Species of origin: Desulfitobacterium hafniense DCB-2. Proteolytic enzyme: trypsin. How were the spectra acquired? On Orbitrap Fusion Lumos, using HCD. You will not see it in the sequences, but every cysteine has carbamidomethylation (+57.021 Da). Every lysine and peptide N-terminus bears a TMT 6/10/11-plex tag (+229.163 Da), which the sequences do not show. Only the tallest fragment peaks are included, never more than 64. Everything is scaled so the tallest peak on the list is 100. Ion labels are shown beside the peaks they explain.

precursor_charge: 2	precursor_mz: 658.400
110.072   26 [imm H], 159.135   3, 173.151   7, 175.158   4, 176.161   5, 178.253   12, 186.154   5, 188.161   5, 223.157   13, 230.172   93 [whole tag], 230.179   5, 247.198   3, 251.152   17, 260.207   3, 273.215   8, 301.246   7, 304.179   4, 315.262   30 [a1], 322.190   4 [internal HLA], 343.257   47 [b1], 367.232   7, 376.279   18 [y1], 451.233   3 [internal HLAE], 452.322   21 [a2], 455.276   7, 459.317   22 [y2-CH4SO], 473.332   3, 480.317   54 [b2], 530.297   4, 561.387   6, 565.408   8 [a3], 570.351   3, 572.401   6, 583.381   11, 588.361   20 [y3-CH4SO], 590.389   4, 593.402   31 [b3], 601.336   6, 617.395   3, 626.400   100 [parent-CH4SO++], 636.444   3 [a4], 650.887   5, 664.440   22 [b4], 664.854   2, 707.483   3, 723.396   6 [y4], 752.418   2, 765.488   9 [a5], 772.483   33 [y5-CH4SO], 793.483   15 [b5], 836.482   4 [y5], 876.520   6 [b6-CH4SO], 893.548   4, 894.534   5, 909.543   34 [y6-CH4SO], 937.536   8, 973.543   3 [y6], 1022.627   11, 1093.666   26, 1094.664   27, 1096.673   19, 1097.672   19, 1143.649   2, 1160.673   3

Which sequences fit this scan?
LHLAEM(+15.99)K, probability 99%

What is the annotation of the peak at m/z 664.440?
The peak at m/z 664.440 belongs to b4, i.e. the first 4 residues (LHLA), charge 1+.

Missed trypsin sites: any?
No, none.

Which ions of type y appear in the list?
y1, y4, y5 and y6.

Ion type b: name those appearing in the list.
b1, b2, b3, b4 and b5.